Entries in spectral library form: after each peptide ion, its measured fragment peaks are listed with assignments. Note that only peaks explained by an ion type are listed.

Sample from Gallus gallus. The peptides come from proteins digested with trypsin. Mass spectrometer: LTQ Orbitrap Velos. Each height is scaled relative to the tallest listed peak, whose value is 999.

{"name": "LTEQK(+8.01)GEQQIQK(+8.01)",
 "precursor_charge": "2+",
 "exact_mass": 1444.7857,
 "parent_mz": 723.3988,
 "mass_to_charge": [101.071, 137.117, 155.127, 187.144, 197.128, 215.139, 265.174, 266.158, 283.185, 326.170, 359.155, 396.270, 525.768, 551.809, 607.325, 608.341, 666.854, 714.403, 714.891, 838.449, 974.555, 1163.605, 1231.643],
 "intensity": [288, 498, 360, 189, 213, 264, 152, 96, 445, 132, 74, 191, 90, 70, 62, 122, 491, 570, 133, 999, 339, 274, 125],
 "ann": ["imm(Q)", "y1-H2O", "y1", "a2", "b2-H2O", "b2", "y2-H2O", "y2-NH3", "y2", "b3-H2O", "int TEQ", "y3", "b9 2+", "y9 2+", "y10-H2O 2+", "b5", "y11 2+", "precursor-H2O 2+", "precursor-NH3 2+", "y7", "y8", "b10", "y10"]}
P(correct): 99%

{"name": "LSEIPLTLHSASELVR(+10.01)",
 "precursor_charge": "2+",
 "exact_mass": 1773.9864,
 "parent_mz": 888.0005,
 "mass_to_charge": [102.055, 110.072, 173.128, 183.113, 183.149, 185.128, 201.123, 211.144, 215.140, 243.134, 312.156, 312.191, 330.168, 415.255, 443.251, 657.874, 684.385, 771.424, 908.485, 1021.573, 1122.611, 1235.703, 1332.752, 1445.832],
 "intensity": [34, 51, 34, 42, 28, 38, 49, 30, 25, 17, 167, 17, 177, 41, 31, 19, 18, 67, 119, 47, 53, 27, 999, 65],
 "ann": ["imm(E)", "imm(H)", "a2", "b2-H2O", "int IP-CO", "y1", "b2", "int IP", "int LT", "int EI", "b3-H2O", "int PLT", "b3", "a4", "b4", "y12-H2O 2+", "y6", "y7", "y8", "y9", "y10", "y11", "y12", "y13"]}
P(correct): 99%

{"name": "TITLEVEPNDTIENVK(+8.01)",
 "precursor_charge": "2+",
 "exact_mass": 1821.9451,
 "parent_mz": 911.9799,
 "mass_to_charge": [102.056, 137.117, 155.127, 187.144, 197.129, 201.124, 211.108, 215.139, 229.120, 243.134, 298.177, 316.187, 344.182, 368.237, 411.262, 443.250, 497.282, 519.273, 540.301, 558.313, 639.368, 711.416, 1037.536, 1148.563, 1149.549, 1166.580, 1265.644, 1394.686, 1507.759, 1608.809],
 "intensity": [48, 46, 58, 442, 52, 63, 34, 396, 37, 66, 177, 213, 179, 39, 123, 61, 95, 49, 104, 99, 66, 41, 999, 63, 33, 473, 404, 148, 103, 54],
 "ann": ["imm(E)", "y1-H2O", "y1", "a2", "b2-H2O", "int EV-CO", "int EV-H2O", "b2", "int EV", "int LE", "b3-H2O", "b3", "int TLE", "y3", "b4-H2O", "int TLEV", "y4", "y9 2+", "b5-H2O", "b5", "b6-H2O", "y6", "y9", "y10-H2O", "y10-NH3", "y10", "y11", "y12", "y13", "y14"]}
P(correct): 99%

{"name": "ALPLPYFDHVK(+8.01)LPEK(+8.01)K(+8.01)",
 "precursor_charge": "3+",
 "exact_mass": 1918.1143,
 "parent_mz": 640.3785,
 "mass_to_charge": [102.055, 110.072, 120.081, 136.076, 137.117, 155.128, 157.134, 185.129, 282.181, 291.236, 517.333, 714.410, 802.445, 1264.759, 1506.865, 1524.864, 1735.000],
 "intensity": [73, 64, 360, 202, 66, 33, 211, 102, 37, 55, 54, 39, 70, 49, 112, 999, 160],
 "ann": ["imm(E)", "imm(H)", "imm(F)", "imm(Y)", "y1-H2O", "y1", "a2", "b2", "b3", "y2", "y4", "y11 2+", "b7", "y10", "y12-H2O", "y12", "y14"]}
P(correct): 99%